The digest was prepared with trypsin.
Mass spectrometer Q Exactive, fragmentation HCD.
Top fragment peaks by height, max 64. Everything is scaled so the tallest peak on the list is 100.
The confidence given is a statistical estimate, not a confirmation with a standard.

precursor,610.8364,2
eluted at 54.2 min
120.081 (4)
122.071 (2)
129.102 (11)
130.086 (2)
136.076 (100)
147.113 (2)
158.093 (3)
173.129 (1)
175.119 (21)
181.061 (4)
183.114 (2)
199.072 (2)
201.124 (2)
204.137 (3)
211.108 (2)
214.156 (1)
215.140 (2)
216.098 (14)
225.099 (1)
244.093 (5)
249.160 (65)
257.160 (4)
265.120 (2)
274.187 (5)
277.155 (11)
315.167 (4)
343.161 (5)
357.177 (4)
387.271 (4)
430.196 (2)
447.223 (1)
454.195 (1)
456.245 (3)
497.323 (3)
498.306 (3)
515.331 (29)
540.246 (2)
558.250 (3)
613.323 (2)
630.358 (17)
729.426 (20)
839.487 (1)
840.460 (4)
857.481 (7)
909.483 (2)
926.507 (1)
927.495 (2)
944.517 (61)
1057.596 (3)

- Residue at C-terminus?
  Arginine [R].

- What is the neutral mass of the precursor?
  The calculation (m/z − 1.00728) × 2 returns 1219.658 Da.

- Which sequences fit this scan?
  YISQVDQIVR
Confidence: 0.99

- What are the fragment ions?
  * 136.076 = imm Y
* 158.093 = y1-NH3
* 173.129 = int. IS-CO
* 175.119 = y1
* 183.114 = int. IS-H2O
* 201.124 = int. IS
* 216.098 = int. SQ
* 244.093 = int. DQ
* 249.160 = a2
* 257.160 = y2-NH3
* 274.187 = y2
* 277.155 = b2
* 315.167 = int. SQV
* 343.161 = int. QVD
* 357.177 = int. DQI
* 387.271 = y3
* 430.196 = int. SQVD
* 456.245 = int. VDQI
* 497.323 = y4-H2O
* 498.306 = y4-NH3
* 515.331 = y4
* 630.358 = y5
* 729.426 = y6
* 840.460 = y7-NH3
* 857.481 = y7
* 926.507 = y8-H2O
* 927.495 = y8-NH3
* 944.517 = y8
* 1057.596 = y9

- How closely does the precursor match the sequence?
  Using the theoretical m/z of 610.8353, one obtains an error of +1.8 ppm.